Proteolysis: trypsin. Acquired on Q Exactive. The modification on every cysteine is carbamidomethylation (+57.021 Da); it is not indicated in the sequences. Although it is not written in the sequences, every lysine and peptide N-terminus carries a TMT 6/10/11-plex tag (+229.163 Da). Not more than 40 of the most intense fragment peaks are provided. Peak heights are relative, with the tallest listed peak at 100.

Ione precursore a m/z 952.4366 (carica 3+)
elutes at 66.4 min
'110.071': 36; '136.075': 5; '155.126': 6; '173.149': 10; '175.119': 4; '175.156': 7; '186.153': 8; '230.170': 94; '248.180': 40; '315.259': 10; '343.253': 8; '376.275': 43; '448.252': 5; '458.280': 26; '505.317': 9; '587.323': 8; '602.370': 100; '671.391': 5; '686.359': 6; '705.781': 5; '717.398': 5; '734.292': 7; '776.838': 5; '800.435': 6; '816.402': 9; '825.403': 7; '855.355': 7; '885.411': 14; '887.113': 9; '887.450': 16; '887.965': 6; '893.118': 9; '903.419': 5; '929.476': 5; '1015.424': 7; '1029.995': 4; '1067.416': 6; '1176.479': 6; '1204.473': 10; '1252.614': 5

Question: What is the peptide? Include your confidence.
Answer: IDENS[Phospho]DKEMEVEES[Phospho]PEK, 0.99

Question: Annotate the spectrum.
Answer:
602.370	y3
230.170	tag ion
376.275	y1
458.280	b2
885.411	b6-H3PO4
315.259	a1
505.317	y2
816.402	b10-H3PO4²⁺
343.253	b1
587.323	b3
887.965	y11-H3PO4²⁺
686.359	b8-H3PO4²⁺
800.435	y5-H3PO4
671.391	y4-H3PO4
929.476	y6-H3PO4

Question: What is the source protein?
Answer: Formin-binding protein 4 (FNBP4, Q8N3X1), residues 495 to 511.

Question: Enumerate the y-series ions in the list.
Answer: y1, y2 and y3.

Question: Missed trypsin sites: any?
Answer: 1, after K7.